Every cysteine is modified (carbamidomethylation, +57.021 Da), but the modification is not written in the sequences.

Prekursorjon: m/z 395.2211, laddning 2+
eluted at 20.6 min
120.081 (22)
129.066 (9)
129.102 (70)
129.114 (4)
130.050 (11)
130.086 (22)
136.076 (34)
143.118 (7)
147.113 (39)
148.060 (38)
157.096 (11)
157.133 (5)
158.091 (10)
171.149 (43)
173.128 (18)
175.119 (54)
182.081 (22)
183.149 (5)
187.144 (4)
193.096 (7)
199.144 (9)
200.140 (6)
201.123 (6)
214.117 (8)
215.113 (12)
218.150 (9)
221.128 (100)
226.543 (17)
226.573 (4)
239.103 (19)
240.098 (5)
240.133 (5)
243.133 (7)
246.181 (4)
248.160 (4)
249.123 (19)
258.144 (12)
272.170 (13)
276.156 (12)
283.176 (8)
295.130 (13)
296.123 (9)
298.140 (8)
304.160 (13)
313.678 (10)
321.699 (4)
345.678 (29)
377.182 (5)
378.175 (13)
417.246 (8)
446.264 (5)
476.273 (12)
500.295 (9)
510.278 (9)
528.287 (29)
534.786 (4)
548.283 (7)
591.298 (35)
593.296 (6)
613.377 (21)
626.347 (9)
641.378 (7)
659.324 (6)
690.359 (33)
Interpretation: VVDSLEK
Probability correct: 98%
Elemental formula: C34H60N8O13
Bond coverage: 5 of 6
Source protein: Periplasmic component of amino acid ABC-type transporter/signal transduction system (Ferpe_1881, H9UEI7)
Residues: 388-394
Species: Fervidobacterium pennivorans
Residues the ladder does not order: S4-L5
Fragment matches:
120.081 (22) <unknown>
129.066 (9) <unknown>
129.102 (70) <y1-18>
129.114 (4) <unknown>
130.050 (11) <unknown>
130.086 (22) <y1-17>
136.076 (34) <unknown>
143.118 (7) <unknown>
147.113 (39) <y1>
148.060 (38) <unknown>
157.096 (11) <unknown>
157.133 (5) <unknown>
158.091 (10) <unknown>
171.149 (43) <a2>
173.128 (18) <unknown>
175.119 (54) <unknown>
182.081 (22) <unknown>
183.149 (5) <unknown>
187.144 (4) <unknown>
193.096 (7) <unknown>
199.144 (9) <b2>
200.140 (6) <unknown>
201.123 (6) <unknown>
214.117 (8) <unknown>
215.113 (12) <unknown>
218.150 (9) <unknown>
221.128 (100) <unknown>
226.543 (17) <unknown>
226.573 (4) <unknown>
239.103 (19) <unknown>
240.098 (5) <unknown>
240.133 (5) <unknown>
243.133 (7) <unknown>
246.181 (4) <unknown>
248.160 (4) <unknown>
249.123 (19) <unknown>
258.144 (12) <y2-18>
272.170 (13) <unknown>
276.156 (12) <y2>
283.176 (8) <unknown>
295.130 (13) <unknown>
296.123 (9) <unknown>
298.140 (8) <unknown>
304.160 (13) <unknown>
313.678 (10) <unknown>
321.699 (4) <unknown>
345.678 (29) <unknown>
377.182 (5) <unknown>
378.175 (13) <unknown>
417.246 (8) <unknown>
446.264 (5) <unknown>
476.273 (12) <y4>
500.295 (9) <unknown>
510.278 (9) <unknown>
528.287 (29) <unknown>
534.786 (4) <unknown>
548.283 (7) <unknown>
591.298 (35) <y5>
593.296 (6) <unknown>
613.377 (21) <unknown>
626.347 (9) <unknown>
641.378 (7) <unknown>
659.324 (6) <unknown>
690.359 (33) <y6>

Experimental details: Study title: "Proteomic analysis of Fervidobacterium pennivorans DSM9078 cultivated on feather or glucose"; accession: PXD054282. Sample origin: Fervidobacterium pennivorans DSM 9078. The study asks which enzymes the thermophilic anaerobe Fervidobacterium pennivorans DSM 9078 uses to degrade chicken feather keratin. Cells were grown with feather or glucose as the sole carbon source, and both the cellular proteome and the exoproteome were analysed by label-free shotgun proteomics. Experimental condition: strain: DSM 9078; genome: CP003260. Cleavage enzyme: trypsin. The instrument in this experiment was Orbitrap Exploris 480.